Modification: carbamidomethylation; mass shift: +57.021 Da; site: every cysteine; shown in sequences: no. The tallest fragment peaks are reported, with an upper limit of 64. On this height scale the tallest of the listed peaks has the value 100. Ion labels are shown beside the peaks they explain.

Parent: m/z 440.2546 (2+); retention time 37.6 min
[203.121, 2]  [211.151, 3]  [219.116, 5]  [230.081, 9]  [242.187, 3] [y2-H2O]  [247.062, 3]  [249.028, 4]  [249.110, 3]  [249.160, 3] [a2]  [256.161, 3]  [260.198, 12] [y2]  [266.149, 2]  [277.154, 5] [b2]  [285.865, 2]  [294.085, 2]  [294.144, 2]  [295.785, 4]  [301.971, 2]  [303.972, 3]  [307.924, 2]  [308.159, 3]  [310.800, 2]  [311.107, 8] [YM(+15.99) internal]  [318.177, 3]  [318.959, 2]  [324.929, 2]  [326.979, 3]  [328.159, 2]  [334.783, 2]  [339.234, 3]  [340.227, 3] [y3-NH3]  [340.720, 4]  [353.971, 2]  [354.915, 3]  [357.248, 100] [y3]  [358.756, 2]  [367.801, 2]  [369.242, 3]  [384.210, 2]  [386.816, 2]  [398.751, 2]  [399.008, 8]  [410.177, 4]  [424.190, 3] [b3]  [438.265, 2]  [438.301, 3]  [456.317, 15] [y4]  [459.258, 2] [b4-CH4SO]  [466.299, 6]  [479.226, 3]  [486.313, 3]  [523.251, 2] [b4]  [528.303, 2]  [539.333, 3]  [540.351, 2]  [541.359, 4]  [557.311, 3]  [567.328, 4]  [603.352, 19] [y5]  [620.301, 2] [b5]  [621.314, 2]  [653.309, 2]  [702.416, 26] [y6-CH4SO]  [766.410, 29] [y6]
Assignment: LYM(+15.99)VPLK, 98%
PTMs: oxidation on M3 | Precursor mass error: +1.2 ppm | Backbone bonds with an ion: 5 of 6 | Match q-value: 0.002 | Source protein: Zona pellucida sperm-binding protein 2 (ZP2, Q9BH10) | Location: 232-238 | Observed mass: 878.495 Da | Termini: one end was not made by the enzyme

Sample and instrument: Sample species: Bos taurus. The sample was digested using trypsin. Acquisition was done on timsTOF.